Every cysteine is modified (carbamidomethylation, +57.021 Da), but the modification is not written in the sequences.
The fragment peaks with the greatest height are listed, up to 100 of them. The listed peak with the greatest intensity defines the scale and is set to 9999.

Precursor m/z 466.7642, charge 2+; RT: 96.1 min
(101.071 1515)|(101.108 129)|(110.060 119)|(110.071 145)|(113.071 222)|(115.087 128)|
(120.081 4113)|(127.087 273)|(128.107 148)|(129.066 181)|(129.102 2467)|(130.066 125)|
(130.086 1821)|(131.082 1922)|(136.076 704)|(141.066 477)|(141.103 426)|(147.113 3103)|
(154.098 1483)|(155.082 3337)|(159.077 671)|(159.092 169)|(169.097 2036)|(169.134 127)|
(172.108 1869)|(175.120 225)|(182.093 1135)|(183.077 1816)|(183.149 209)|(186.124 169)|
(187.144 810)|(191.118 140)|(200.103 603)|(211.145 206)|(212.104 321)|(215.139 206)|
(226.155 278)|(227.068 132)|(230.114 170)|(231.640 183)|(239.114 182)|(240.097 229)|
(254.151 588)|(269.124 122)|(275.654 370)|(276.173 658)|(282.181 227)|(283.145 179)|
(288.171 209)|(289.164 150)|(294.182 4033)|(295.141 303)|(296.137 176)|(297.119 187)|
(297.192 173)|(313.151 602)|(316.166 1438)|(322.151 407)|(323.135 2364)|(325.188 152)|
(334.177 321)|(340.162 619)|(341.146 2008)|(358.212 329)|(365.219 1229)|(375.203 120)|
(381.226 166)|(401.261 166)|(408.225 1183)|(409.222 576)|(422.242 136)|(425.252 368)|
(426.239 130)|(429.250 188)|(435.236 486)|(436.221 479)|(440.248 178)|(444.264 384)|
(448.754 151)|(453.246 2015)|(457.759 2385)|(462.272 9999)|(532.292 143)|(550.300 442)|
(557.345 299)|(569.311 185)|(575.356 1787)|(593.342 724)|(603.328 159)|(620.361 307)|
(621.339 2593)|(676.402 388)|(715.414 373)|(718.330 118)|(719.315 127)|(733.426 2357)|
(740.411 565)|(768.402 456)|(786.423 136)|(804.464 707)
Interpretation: QAGTLPAFK - 99%
Mods: none; Theoretical neutral mass: 931.5127 Da; Error: +1.2 ppm; Explained intensity: 75%; Cleavages seen: 8 of 8; Neutral mass: 931.514 Da
Explained peaks:
a(1): 101.07
immonium K: 101.11
immonium F: 120.08
internal AG: 129.07
y(1)-H2O: 129.10
y(1)-NH3: 130.09
internal GT-CO: 131.08
internal GT-H2O: 141.07
internal PA-CO: 141.10
y(1): 147.11
internal GT: 159.08
internal PA: 169.10
a(2): 172.11
b(2)-H2O: 182.09
b(2)-NH3: 183.08
internal LP-CO: 183.15
internal TL-CO: 187.14
b(2): 200.10
internal LP: 211.15
internal AGT-H2O: 212.10
internal TL: 215.14
internal AGT: 230.11
y(4)^2: 231.64
b(3)-H2O: 239.11
b(3)-NH3: 240.10
y(2)-H2O: 276.17
internal LPA: 282.18
y(2): 294.18
internal PAF: 316.17
b(4)-H2O: 340.16
b(4)-NH3: 341.15
y(7)-H2O^2: 358.21
y(3): 365.22
internal LPAF: 429.25
y(4)-H2O: 444.26
b(5)-H2O: 453.25
parent-H2O^2: 457.76
y(4): 462.27
b(6)-H2O: 550.30
y(5): 575.36
b(7)-H2O: 621.34
y(6): 676.40
y(7)-H2O: 715.41
y(7): 733.43
b(8)-H2O: 768.40
b(8): 786.42
y(8): 804.46

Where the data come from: Origin (species): Bombyx mori. Recorded for this sample: material: whole animal; time: egg, freshly laid (white); stage: egg. The protease here was trypsin. Tandem mass spectra were obtained on Orbitrap Exploris 480 by means of HCD fragmentation.